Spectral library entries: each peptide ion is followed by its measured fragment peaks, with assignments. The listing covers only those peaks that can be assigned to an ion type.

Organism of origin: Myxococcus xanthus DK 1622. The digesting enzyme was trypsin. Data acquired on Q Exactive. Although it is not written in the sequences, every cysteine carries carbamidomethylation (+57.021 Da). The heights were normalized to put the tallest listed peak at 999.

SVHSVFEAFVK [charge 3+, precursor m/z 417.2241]
102.055 136 immonium E
110.072 208 immonium H
120.081 999 immonium F
129.102 149 y1-H2O
130.086 127 y1-NH3
147.113 238 y1
159.113 66 a2
187.108 38 b2
191.118 46 internal AF-CO
197.128 26 y3++
201.087 36 internal EA
207.088 45 internal HS-H2O
219.113 79 internal AF
225.098 35 internal HS
246.181 147 y2
277.118 32 internal FE
306.155 56 b3-H2O
324.167 89 b3
348.154 66 internal FEA
393.187 102 b4-H2O
393.248 84 y3
411.199 73 b4
464.288 121 y4
492.256 127 b5-H2O
510.267 44 b5
575.320 63 y5-H2O
593.328 100 y5
657.334 31 b6
Est. probability: 0.99